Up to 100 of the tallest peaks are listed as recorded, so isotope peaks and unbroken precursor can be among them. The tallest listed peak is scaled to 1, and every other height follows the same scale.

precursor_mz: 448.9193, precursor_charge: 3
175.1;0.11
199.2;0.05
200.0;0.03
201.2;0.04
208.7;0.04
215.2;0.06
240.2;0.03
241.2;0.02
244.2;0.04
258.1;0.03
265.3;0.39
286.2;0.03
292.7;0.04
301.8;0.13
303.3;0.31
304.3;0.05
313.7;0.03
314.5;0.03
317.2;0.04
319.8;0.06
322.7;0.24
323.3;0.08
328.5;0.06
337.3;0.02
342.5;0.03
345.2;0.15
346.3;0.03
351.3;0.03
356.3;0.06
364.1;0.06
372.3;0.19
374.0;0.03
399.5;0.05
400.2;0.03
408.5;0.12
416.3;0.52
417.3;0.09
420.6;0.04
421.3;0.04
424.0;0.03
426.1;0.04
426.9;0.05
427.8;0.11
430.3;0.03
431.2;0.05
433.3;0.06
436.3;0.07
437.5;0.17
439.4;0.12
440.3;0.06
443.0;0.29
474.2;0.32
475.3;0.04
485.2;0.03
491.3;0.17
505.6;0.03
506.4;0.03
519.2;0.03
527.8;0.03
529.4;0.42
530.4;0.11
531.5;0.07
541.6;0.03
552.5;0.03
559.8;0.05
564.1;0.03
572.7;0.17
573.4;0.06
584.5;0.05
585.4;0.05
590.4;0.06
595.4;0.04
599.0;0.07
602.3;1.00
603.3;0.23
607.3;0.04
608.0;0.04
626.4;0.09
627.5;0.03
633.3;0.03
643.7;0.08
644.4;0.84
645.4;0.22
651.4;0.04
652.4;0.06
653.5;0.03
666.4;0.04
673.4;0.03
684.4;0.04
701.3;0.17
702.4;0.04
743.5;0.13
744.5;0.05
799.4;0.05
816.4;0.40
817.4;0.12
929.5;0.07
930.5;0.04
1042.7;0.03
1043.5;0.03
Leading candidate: (+57.02)-RMEQVDLIKR 55%; or RM(+57.02)EQVDLIKR 15%
Measured neutral mass: 1343.736 Da
Fragment matches, taking the likeliest candidate: 175.1 (y1) | 265.3 (y4²⁺) | 301.8 (b4²⁺) | 303.3 (y2) | 317.2 (a2) | 322.7 (y5²⁺) | 345.2 (b2) | 372.3 (y6²⁺) | 416.3 (y3) | 417.3 (y3 M+1) | 436.3 (y7²⁺) | 443.0 (precursor-H2O³⁺) | 474.2 (b3) | 475.3 (b3 M+1) | 529.4 (y4) | 530.4 (y4 M+1) | 602.3 (b4) | 603.3 (b4 M+1) | 626.4 (y5-H2O) | 627.5 (y5-H2O M+1) | 644.4 (y5) | 645.4 (y5 M+1) | 701.3 (b5) | 702.4 (b5 M+1) | 743.5 (y6) | 744.5 (y6 M+1) | 816.4 (b6) | 817.4 (b6 M+1) | 929.5 (b7) | 930.5 (b7 M+1)

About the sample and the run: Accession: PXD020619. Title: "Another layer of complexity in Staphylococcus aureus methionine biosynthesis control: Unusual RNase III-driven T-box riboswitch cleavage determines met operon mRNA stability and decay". Derived from Staphylococcus aureus subsp. aureus str. Newman. The study examines how a T-box riboswitch and RNase III/RNase J-mediated RNA decay control the methionine biosynthesis operon metICFE-mdh in Staphylococcus aureus. For proteomics, bacteria grown in chemically defined medium without methionine were given methionine and sampled over time, both for label-free protein quantification and for protein half-life determination by a SILAC-style heavy/light arginine and lysine medium switch. Experimental condition: strain: Newman; material: cells; medium: chemically defined medium without methionine; treatment: methionine addition after methionine deprivation; dose: 10 mM methionine; time: 240 min after methionine addition; method: Orbitrap Elite, label-free. Proteolysis was carried out with trypsin. Ions fragmented via CID. Low-resolution MS/MS; allow 0.5 m/z on fragment masses.